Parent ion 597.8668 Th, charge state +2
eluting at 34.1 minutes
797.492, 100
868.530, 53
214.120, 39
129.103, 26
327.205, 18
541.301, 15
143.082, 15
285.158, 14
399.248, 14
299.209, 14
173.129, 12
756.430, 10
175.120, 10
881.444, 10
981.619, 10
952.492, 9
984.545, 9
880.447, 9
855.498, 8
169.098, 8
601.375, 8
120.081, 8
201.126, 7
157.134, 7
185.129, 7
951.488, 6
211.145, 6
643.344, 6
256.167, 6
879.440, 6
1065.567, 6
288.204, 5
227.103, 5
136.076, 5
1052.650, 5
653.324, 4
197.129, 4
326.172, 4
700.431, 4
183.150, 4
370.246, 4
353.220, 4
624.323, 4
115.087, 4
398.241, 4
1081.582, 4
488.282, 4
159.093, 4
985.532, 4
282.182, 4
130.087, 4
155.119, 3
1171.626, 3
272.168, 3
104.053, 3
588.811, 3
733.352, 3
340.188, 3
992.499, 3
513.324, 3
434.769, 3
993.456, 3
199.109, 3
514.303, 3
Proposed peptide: AAAIAPVLAELR
Confidence: very high
Could also be: -
PTMs: none | Theoretical neutral mass: 1193.7132 Da | Matched intensity: 59% | Bond coverage: 9 of 11 | From protein: Metal-dependent carboxypeptidase (C3Y92_08940, A0A4P6HLB2) | Measured neutral mass: 1193.719 Da
Fragment matches:
115.087  a2
143.082  b2
157.134  internal AI-CO
169.098  internal AP
175.120  y1
185.129  internal AI
197.129  internal PV
214.120  b3
256.167  internal AAI
282.182  internal IAP
288.204  y2
299.209  a4
327.205  b4
353.220  internal AIAP
370.246  a5
398.241  b5
399.248  y7(2+)
434.769  y8(2+)
488.282  y4
601.375  y5
700.431  y6
797.492  y7
868.530  y8
981.619  y9
1052.650  y10

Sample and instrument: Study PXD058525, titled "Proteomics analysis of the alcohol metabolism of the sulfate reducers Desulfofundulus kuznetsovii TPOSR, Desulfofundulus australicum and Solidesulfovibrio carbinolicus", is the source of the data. Conditions of this sample: material: cells; genotype: wild type; treatment: electron donor: methanol; dose: 20 mM; medium: sulfate basal medium with cobalt and vitamin B12; time: mid-exponential phase. The protein sample was treated with trypsin for digestion. Setup: Orbitrap Exploris 480, HCD.